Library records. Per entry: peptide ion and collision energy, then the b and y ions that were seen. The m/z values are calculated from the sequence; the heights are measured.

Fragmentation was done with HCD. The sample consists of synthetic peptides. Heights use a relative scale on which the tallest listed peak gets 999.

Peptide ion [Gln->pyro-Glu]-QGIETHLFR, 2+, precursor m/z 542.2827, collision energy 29
| 169.0608 | 20 | b2,
| 175.1190 | 360 | y1,
| 282.1448 | 230 | b3,
| 286.6688 | 300 | y4++,
| 322.1874 | 839 | y2,
| 337.1927 | 639 | y5++,
| 401.7140 | 290 | y6++,
| 411.1874 | 200 | b4,
| 435.2714 | 839 | y3,
| 458.2560 | 130 | y7++,
| 486.7667 | 30 | y8++,
| 512.2351 | 130 | b5,
| 572.3303 | 999 | y4,
| 649.2940 | 390 | b6,
| 673.3780 | 719 | y5,
| 762.3781 | 250 | b7,
| 802.4206 | 240 | y6,
| 909.4465 | 110 | b8

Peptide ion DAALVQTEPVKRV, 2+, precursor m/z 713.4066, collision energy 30
| 187.0713 | 230 | b2,
| 258.1085 | 999 | b3,
| 274.1874 | 70 | y2,
| 371.1925 | 599 | b4,
| 402.2823 | 40 | y3,
| 470.2609 | 220 | b5,
| 478.7798 | 100 | y8++,
| 528.3140 | 160 | y9++,
| 584.8561 | 140 | y10++,
| 598.3195 | 20 | b6,
| 598.4035 | 310 | y5,
| 620.3746 | 100 | y11++,
| 654.8671 | 20 | b12++,
| 655.8932 | 40 | y12++,
| 699.3672 | 10 | b7,
| 727.4461 | 110 | y6,
| 828.4938 | 270 | y7,
| 956.5524 | 460 | y8,
| 1055.6207 | 270 | y9,
| 1168.7048 | 40 | y10

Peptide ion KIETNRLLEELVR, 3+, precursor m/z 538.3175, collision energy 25
| 175.1190 | 50 | y1,
| 242.1863 | 50 | b2,
| 371.2289 | 20 | b3,
| 371.7140 | 20 | b6++,
| 387.2714 | 10 | y3,
| 484.7980 | 40 | b8++,
| 516.3140 | 30 | y4,
| 549.3193 | 20 | b9++,
| 571.3380 | 20 | y9++,
| 613.8406 | 30 | b10++,
| 621.8619 | 100 | y10++,
| 645.3566 | 50 | y5,
| 670.3826 | 20 | b11++,
| 686.3832 | 909 | y11++,
| 719.9169 | 30 | b12++,
| 742.9252 | 999 | y12++

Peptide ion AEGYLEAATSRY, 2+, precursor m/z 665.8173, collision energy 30
| 201.0870 | 390 | b2,
| 258.1085 | 410 | b3,
| 338.1823 | 30 | y2,
| 421.1718 | 170 | b4,
| 425.2143 | 90 | y3,
| 526.2620 | 270 | y4,
| 534.2559 | 90 | b5,
| 597.2991 | 400 | y5,
| 663.2985 | 50 | b6,
| 668.3362 | 749 | y6,
| 797.3788 | 999 | y7,
| 910.4629 | 749 | y8,
| 1073.5262 | 100 | y9,
| 1130.5476 | 380 | y10

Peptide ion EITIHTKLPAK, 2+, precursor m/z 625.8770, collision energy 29
| 147.1128 | 370 | y1,
| 218.1499 | 140 | y2,
| 243.1339 | 150 | b2,
| 315.2027 | 979 | y3,
| 344.1816 | 350 | b3,
| 397.7478 | 370 | y7++,
| 428.2867 | 210 | y4,
| 454.2898 | 170 | y8++,
| 504.8137 | 689 | y9++,
| 552.8242 | 60 | b10++,
| 556.3817 | 150 | y5,
| 561.3557 | 180 | y10++,
| 594.3246 | 180 | b5,
| 657.4294 | 460 | y6,
| 695.3723 | 40 | b6,
| 794.4883 | 999 | y7,
| 823.4672 | 70 | b7,
| 907.5724 | 220 | y8,
| 936.5513 | 350 | b8,
| 1008.6201 | 360 | y9,
| 1104.6411 | 70 | b10

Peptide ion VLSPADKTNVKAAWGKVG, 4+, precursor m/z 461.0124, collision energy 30
| 175.1077 | 240 | y2,
| 213.1598 | 430 | b2,
| 273.6554 | 20 | y5++,
| 300.1918 | 70 | b3,
| 303.2027 | 60 | y3,
| 360.2242 | 120 | y4,
| 408.7400 | 70 | y8++,
| 420.2471 | 20 | y12+++,
| 463.7507 | 50 | b9++,
| 482.2684 | 70 | y14+++,
| 513.2849 | 70 | b10++,
| 513.6157 | 30 | b15+++,
| 514.6193 | 999 | y15+++,
| 515.2957 | 420 | y10++,
| 543.6300 | 869 | y16+++,
| 546.3035 | 140 | y5,
| 556.3140 | 20 | b16+++,
| 565.8195 | 60 | y11++,
| 581.3247 | 80 | y17+++,
| 617.3406 | 150 | y6,
| 629.8669 | 110 | y12++,
| 687.3804 | 150 | y13++,
| 688.3777 | 270 | y7,
| 722.8990 | 240 | y14++,
| 771.4254 | 220 | y15++,
| 814.9414 | 20 | y16++,
| 816.4727 | 60 | y8

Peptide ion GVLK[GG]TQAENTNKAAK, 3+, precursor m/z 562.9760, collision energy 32
| 147.1128 | 170 | y1,
| 157.0972 | 360 | b2,
| 218.1499 | 140 | y2,
| 270.1812 | 90 | b3,
| 289.1870 | 160 | y3,
| 316.6899 | 40 | y6++,
| 373.7114 | 110 | y7++,
| 417.2820 | 80 | y4,
| 438.2327 | 50 | y8++,
| 473.7513 | 100 | y9++,
| 512.3191 | 110 | b4,
| 531.3250 | 150 | y5,
| 537.7805 | 80 | y10++,
| 588.3044 | 709 | y11++,
| 613.3668 | 30 | b5,
| 632.3726 | 200 | y6,
| 635.8229 | 10 | b11++,
| 699.8704 | 20 | b12++,
| 709.3734 | 999 | y12++,
| 741.4254 | 30 | b6,
| 746.4155 | 410 | y7,
| 765.9153 | 989 | y13++,
| 770.9075 | 20 | b14++,
| 812.4625 | 40 | b7,
| 875.4581 | 260 | y8,
| 941.5051 | 20 | b8,
| 946.4952 | 390 | y9,
| 1074.5538 | 130 | y10,
| 1175.6014 | 340 | y11

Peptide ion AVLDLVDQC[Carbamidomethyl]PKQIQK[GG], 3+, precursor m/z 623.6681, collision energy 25
| 171.1128 | 470 | b2,
| 261.1557 | 320 | y1,
| 284.1969 | 100 | b3,
| 389.2143 | 110 | y2,
| 399.2238 | 140 | b4,
| 502.2984 | 30 | y3,
| 508.2713 | 30 | y7++,
| 512.3079 | 60 | b5,
| 572.3006 | 80 | y8++,
| 611.3763 | 20 | b6,
| 629.8141 | 310 | y9++,
| 679.3483 | 440 | y10++,
| 684.3530 | 40 | b12++,
| 726.4033 | 10 | b7,
| 735.8903 | 410 | y11++,
| 793.4037 | 759 | y12++,
| 849.9458 | 999 | y13++,
| 855.5047 | 230 | y6,
| 1015.5353 | 100 | y7,
| 1143.5939 | 30 | y8,
| 1258.6208 | 90 | y9

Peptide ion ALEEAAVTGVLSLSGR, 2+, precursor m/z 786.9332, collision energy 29
| 175.1190 | 20 | y1,
| 185.1284 | 190 | b2,
| 232.1404 | 40 | y2,
| 314.1711 | 110 | b3,
| 319.1725 | 90 | y3,
| 432.2565 | 60 | y4,
| 443.2137 | 120 | b4,
| 514.2507 | 120 | b5,
| 519.2885 | 190 | y5,
| 585.2878 | 220 | b6,
| 632.3726 | 210 | y6,
| 684.3563 | 80 | b7,
| 731.4410 | 100 | y7,
| 785.4039 | 30 | b8,
| 788.4625 | 579 | y8,
| 842.4254 | 20 | b9,
| 889.5101 | 999 | y9,
| 941.4938 | 30 | b10,
| 988.5786 | 539 | y10,
| 1059.6157 | 529 | y11,
| 1130.6528 | 290 | y12,
| 1259.6954 | 150 | y13,
| 1388.7380 | 70 | y14